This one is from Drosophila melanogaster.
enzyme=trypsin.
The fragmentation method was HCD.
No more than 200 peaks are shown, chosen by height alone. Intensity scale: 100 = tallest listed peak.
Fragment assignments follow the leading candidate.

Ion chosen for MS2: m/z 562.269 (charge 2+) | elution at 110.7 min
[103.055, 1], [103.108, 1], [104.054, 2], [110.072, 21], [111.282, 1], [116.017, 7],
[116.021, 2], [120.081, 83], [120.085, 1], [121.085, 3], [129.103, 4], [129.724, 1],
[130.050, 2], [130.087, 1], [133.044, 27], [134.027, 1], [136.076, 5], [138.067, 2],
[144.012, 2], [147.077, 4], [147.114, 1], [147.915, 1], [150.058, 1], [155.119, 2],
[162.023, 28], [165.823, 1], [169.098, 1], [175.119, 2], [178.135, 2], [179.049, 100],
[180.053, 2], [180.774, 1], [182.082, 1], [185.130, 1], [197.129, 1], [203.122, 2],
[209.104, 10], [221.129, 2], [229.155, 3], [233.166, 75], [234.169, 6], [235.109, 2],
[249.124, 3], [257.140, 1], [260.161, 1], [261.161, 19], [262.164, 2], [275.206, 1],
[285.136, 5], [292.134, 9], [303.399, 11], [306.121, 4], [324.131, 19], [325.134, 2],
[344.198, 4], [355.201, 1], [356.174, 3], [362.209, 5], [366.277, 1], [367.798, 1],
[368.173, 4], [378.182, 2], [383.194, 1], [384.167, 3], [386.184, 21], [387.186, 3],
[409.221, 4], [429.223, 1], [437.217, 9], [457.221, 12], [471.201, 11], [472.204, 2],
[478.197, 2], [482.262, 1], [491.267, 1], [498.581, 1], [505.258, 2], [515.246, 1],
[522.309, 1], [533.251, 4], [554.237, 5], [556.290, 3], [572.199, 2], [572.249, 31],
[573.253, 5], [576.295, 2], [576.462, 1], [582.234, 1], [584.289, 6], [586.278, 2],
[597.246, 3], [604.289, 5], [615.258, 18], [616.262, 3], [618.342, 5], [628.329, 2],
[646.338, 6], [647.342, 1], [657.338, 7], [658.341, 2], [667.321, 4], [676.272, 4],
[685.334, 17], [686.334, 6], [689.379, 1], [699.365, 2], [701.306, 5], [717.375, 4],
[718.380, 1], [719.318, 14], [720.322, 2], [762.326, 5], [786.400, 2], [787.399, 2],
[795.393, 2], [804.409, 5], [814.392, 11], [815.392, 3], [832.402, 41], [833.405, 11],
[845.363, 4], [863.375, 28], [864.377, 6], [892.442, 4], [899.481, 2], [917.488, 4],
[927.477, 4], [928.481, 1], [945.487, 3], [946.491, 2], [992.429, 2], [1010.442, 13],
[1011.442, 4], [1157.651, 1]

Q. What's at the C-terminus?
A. Cysteine (C).

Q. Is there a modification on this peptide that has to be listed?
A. Yes. Modification list: carbamidomethylation on C9.

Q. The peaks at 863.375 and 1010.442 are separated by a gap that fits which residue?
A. Between the peaks lies a gap of 147.067, matching phenylalanine (F), for which the residue mass is 147.068.

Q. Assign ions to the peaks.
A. immonium H 110.072 | immonium F 120.081 | immonium F isotope 121.085 | immonium C(cam) 133.044 | y1 179.049 | y1 isotope 180.053 | int. HA 209.104 | int. FT-CO 221.129 | a2 233.166 | a2 isotope 234.169 | int. FT 249.124 | int. FH-CO 257.140 | b2 261.161 | b2 isotope 262.164 | int. FH 285.136 | y2 292.134 | int. HAD 324.131 | int. HAD isotope 325.134 | b3-H2O 344.198 | int. FHA 356.174 | b3 362.209 | int. TFH-H2O 368.173 | int. TFH 386.184 | int. TFH isotope 387.186 | int. HADI 437.217 | int. TFHA 457.221 | int. FHAD 471.201 | int. FHAD isotope 472.204 | y4 478.197 | b4-H2O 491.267 | int. FTFH 533.251 | y5-H2O 597.246 | y5 615.258 | y5 isotope 616.262 | a5 618.342 | b5-H2O 628.329 | b5 646.338 | b5 isotope 647.342 | a6 689.379 | b6-H2O 699.365 | b6 717.375 | b6 isotope 718.380 | y6 762.326 | a7 804.409 | b7-H2O 814.392 | b7-H2O isotope 815.392 | b7 832.402 | b7 isotope 833.405 | y7-H2O 845.363 | y7 863.375 | y7 isotope 864.377 | a8 917.488 | b8-H2O 927.477 | b8-H2O isotope 928.481 | b8 945.487 | b8 isotope 946.491 | y8-H2O 992.429 | y8 1010.442 | y8 isotope 1011.442

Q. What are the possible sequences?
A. LFTFHADIC(cam)
Match probability: 0.99

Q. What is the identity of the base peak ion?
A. m/z 179.049 is identified as y1, representing the last residue (C), charge 1+.

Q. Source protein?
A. Albumin (ALB, P02769, Bos taurus), residues 529 to 537.